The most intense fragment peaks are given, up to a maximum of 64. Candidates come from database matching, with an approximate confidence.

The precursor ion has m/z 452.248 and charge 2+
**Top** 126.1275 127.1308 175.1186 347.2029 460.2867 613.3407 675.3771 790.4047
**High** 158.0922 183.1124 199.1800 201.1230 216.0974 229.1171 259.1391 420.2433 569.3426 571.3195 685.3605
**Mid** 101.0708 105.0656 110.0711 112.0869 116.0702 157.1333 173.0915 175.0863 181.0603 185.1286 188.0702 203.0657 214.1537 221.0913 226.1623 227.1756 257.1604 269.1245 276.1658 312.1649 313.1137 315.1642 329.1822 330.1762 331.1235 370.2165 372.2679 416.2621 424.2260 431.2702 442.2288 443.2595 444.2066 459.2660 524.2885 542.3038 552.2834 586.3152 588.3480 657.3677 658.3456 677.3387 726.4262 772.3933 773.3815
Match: LDSQIATR
Probability: 99%
Mods: none | Chemical formula: C37H66N12O14 | Matched intensity: 54% | Organism: Actinosynnema pretiosum | Order taken from the database: none
Ion assignments: y1 at 175.1186 | y2 at 276.1658 | y3 at 347.2029 | y4 at 460.2867 | y5 at 588.3480 | y6 at 675.3771 | y7 at 790.4047 | b2 at 229.1171 | b4 at 444.2066 | y1-NH3 at 158.0922 | y2-NH3 at 259.1391 | y3-NH3 at 330.1762 | y4-NH3 at 443.2595 | y5-NH3 at 571.3195 | y6-H2O at 657.3677 | y6-NH3 at 658.3456 | y7-H2O at 772.3933 | y7-NH3 at 773.3815 | a2 at 201.1230 | int(IA-CO) at 157.1333 | int(AT) at 173.0915 | int(IA) at 185.1286 | int(DS) at 203.0657 | int(SQ) at 216.0974 | int(DSQ-H2O) at 313.1137 | int(SQI) at 329.1822 | int(DSQ) at 331.1235 | immonium Q at 101.0708 | immonium R-NH3 at 112.0869

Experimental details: This one is from Actinosynnema pretiosum. Conditions of this sample: strain: ATCC 31280; material: mycelium cell lysate; genotype: wild type; extract: photoaffinity probe pull-down, streptavidin enrichment; tmt mix: dead-YNE control probe (126) and QG-YNE AP-3 probe (127). The digest was prepared with trypsin. Fragment spectra were generated by HCD and measured on Orbitrap Fusion Lumos.